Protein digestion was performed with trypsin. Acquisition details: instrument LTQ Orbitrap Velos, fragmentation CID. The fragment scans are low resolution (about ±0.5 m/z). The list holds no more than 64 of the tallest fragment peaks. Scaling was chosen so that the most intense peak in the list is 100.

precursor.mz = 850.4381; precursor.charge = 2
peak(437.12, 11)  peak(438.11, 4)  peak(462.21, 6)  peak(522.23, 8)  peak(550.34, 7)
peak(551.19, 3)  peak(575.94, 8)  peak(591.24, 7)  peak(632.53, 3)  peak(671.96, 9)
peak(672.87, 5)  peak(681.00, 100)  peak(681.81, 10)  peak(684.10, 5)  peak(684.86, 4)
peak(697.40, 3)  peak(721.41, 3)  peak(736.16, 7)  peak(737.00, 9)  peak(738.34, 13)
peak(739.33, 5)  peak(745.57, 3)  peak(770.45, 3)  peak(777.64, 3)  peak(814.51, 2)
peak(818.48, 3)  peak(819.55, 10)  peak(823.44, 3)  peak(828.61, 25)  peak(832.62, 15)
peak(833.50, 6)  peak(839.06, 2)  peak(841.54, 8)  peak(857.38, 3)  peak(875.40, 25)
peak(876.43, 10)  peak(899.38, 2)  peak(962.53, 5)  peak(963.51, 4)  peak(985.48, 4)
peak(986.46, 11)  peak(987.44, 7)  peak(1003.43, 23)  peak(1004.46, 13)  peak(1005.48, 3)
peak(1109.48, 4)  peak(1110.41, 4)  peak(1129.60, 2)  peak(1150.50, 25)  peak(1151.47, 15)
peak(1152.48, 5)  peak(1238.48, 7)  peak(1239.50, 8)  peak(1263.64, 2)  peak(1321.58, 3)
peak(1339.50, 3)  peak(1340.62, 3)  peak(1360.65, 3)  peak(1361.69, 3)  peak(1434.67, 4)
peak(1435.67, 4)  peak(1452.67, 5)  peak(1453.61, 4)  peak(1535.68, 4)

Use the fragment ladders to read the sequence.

Neutral mass 1698.862 Da (precursor m/z 850.4381, 2+).

The y ladder begins at 19.018 (water plus a proton) and is read from the C-terminus:
y? 462.21: +443.19 = residues not identified by this step
y? 591.24: +129.03 = E
y? 738.34: +147.10 = F
y? 875.40: +137.06 = H
y? 1003.43: +128.03 = K/Q
y? 1150.50: +147.07 = F
y? 1263.64: +113.14 = L/I
y? 1360.65: +97.01 = P
From the final y ion to the whole peptide (MH+): 339.22 = residues not identified by this step

b ions, from the N-terminus, starting at a proton (1.007):
b? 437.12: +436.11 = residues not identified by this step
b? 550.34: +113.22 = L/I
b? 697.40: +147.06 = F
b? 962.53: +265.13 = tentatively H + K/Q, order unknown
b? 1109.48: +146.95 = F
b? 1238.48: +129.00 = E
b? 1339.50: +101.02 = T
b? 1452.67: +113.17 = L/I
Spacing between the final b ion and MH+ minus water: 229.19 = tentatively D + N, or K/Q + T, order unknown

Reading, N- to C-terminus: [339.22]PLF(K/Q)HFETL[229.19] (unresolved stretches are given as masses). L stands for leucine or isoleucine, which have the same mass.

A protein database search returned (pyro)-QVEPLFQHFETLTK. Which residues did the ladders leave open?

The gap of 339.22 is (pyro)-QVE, calculated 339.143.
The gap of 229.19 is TK, calculated 229.143.
Peptide mass: 1698.862 Da (calculated).

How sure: 99%
What each peak is: 437.12 = b4, 438.11 = b4 M+1, 462.21 = y4, 522.23 = a5, 550.34 = b5, 551.19 = b5 M+1, 591.24 = y5, 671.96 = y11-H2O 2+, 681.00 = y11 2+, 697.40 = b6, 738.34 = y6, 739.33 = y6 M+1, 841.54 = precursor-H2O 2+, 857.38 = y7-H2O, 875.40 = y7, 876.43 = y7 M+1, 962.53 = b8, 963.51 = b8 M+1, 985.48 = y8-H2O, 986.46 = y8-NH3, 987.44 = y8-NH3 M+1, 1003.43 = y8, 1004.46 = y8 M+1, 1109.48 = b9, 1150.50 = y9, 1151.47 = y9 M+1, 1238.48 = b10, 1263.64 = y10, 1321.58 = b11-H2O, 1339.50 = b11, 1340.62 = b11 M+1, 1360.65 = y11, 1361.69 = y11 M+1, 1434.67 = b12-H2O, 1452.67 = b12, 1453.61 = b12 M+1, 1535.68 = b13-H2O